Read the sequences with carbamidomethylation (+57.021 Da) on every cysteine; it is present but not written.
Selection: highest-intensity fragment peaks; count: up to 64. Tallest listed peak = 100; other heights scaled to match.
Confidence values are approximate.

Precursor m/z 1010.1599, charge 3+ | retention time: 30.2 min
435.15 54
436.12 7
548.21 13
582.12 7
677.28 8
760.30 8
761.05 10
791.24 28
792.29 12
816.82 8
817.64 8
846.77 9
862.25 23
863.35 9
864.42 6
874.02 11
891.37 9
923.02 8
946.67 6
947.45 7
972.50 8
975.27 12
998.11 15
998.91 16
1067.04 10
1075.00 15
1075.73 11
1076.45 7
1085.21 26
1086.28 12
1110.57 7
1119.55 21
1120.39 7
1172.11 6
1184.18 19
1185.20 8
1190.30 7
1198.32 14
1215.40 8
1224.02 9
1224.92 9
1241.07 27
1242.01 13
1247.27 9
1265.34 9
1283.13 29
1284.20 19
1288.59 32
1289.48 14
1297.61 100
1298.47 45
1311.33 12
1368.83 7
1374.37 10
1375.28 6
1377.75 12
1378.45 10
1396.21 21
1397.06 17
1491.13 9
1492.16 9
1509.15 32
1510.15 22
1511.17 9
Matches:
- ATFDFSDDSVVVIIGSGAGGGTLANELCQK [0.99]
Mods: only the fixed ones | Formula: C130H206N34O47S | Monoisotopic mass: 3027.4495 Da | Precursor error: +2.8 ppm | Explained intensity: 53% | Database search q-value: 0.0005 | Observed mass: 3027.458 Da | Residues whose order the peaks leave open: A1-F5, S6-V10, V12-I13, G15-A18, L27-C28, Q29-K30
Peak assignments: 548.21 -> y4; 677.28 -> y5; 791.24 -> y6; 862.25 -> y7; 975.27 -> y8; 1076.45 -> y9; 1190.30 -> y11; 1247.27 -> y12; 760.30 -> y16^2+; 816.82 -> y17^2+; 923.02 -> y19^2+; 972.50 -> y20^2+; 1224.02 -> y25^2+; 582.12 -> b5; 1085.21 -> b10; 891.37 -> b18^2+; 1119.55 -> b24^2+; 1241.07 -> b26^2+; 1377.75 -> b28^2+; 1378.45 -> b13-18; 846.77 -> b17-18^2+; 1075.00 -> b23-18^2+; 1110.57 -> b24-18^2+; 435.15 -> y3 or b4; 1288.59 -> b27-18^2+ or y26-18^2+; 1297.61 -> y26^2+ or b27^2+; 792.29 -> y6 iso1; 863.35 -> y7 iso1; 1086.28 -> b10 iso1

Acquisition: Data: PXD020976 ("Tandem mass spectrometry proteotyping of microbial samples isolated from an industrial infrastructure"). Microbial isolates from water of two industrial radionuclide storage pools were cultured and identified by tandem mass spectrometry proteotyping (phylopeptidomics). Each isolate proteome was analysed to determine its taxonomy, with no experimental comparison between conditions. The peptides result from digestion with trypsin. What were the spectra measured on? LTQ Orbitrap. MS2 resolution: low (0.5 m/z tolerance).